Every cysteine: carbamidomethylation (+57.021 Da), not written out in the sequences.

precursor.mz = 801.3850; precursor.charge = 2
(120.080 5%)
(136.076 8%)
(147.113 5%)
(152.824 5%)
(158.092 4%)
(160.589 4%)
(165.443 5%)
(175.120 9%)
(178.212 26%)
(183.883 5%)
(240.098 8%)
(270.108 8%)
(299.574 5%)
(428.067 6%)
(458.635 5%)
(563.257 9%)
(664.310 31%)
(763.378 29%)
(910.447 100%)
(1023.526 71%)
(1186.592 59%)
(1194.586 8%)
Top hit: GTEQYLFVTQMER (99%)
Modifications: none; Formula: C70H108N18O23S; Calculated monoisotopic mass: 1600.7555 Da; Precursor error: -0.1 ppm; Share of listed intensity explained: 81%; Source protein: Focadhesin (LOC113502243, A0A7E5WGK3); Location: 937-949; Order not fixed by the main ion series: G1-Q4, Q10-E12
Fragment ions:
(120.080 5%) imm(F)
(136.076 8%) imm(Y)
(147.113 5%) ?
(152.824 5%) ?
(158.092 4%) y_1-NH3+
(160.589 4%) ?
(165.443 5%) ?
(175.120 9%) y_1+
(178.212 26%) ?
(183.883 5%) ?
(240.098 8%) ?
(270.108 8%) b_3-H2O+
(299.574 5%) ?
(428.067 6%) ?
(458.635 5%) ?
(563.257 9%) y_4+
(664.310 31%) y_5+
(763.378 29%) y_6+
(910.447 100%) y_7+
(1023.526 71%) y_8+
(1186.592 59%) y_9+
(1194.586 8%) ?

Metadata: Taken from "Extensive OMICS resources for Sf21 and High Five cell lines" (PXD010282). Organisms in this study: Spodoptera frugiperda and Trichoplusia ni. Peptides were produced with trypsin as the protease. Fragments with a clear isotope pattern were recalculated as singly charged ions.